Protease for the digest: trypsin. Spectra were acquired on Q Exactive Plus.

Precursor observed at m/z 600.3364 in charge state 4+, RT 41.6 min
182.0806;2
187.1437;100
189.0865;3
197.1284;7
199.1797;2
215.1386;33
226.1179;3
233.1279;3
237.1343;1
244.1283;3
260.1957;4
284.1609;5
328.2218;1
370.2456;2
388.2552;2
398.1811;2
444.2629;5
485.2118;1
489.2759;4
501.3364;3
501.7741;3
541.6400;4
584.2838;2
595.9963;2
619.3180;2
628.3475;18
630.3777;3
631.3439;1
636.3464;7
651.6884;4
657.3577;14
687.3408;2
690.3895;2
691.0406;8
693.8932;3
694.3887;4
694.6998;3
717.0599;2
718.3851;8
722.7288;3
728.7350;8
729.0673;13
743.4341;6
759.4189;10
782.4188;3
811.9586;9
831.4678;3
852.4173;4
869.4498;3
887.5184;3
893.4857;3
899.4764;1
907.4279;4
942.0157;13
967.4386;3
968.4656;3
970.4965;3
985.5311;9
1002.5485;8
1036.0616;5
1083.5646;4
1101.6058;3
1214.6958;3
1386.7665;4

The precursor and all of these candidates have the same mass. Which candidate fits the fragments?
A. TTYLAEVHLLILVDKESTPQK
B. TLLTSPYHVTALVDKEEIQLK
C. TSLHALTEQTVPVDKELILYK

(B)
The b and y ion matches total 0 for A, 27 for B and 1 for C.

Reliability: confident, 99%
Peak annotations:
187.14  a2
215.14  b2
628.35  y16^3+
657.36  y17^3+
942.02  y16^2+
729.07  y19^3+ M+1
759.42  y6
811.96  y14^2+
985.53  y17^2+
728.74  y19^3+
691.04  y18^3+
1002.55  y8
197.13  b2-H2O
743.43  y13^2+
1036.06  y18^2+
444.26  y7^2+
694.39  y12^2+ M+1
1386.77  y12
260.20  y2
541.64  y14^3+
693.89  y12^2+
501.77  y8^2+
893.49  y15^2+
887.52  y7
630.38  y5
1101.61  y9
244.13  int. DK
501.34  y4
1214.70  y10
189.09  int. TS
398.18  int. PYH
596.00  y15^3+
388.26  y3
370.25  y3-H2O
328.22  b3
485.21  int. SPYH
237.13  int. HV
Apparently also in the isolation window: LRDFSVIDSEFSNIR/3 at m/z 599.98, with y4 489.28, b5 619.32, y5 636.35, b6 718.39, b7 831.47, y7 852.42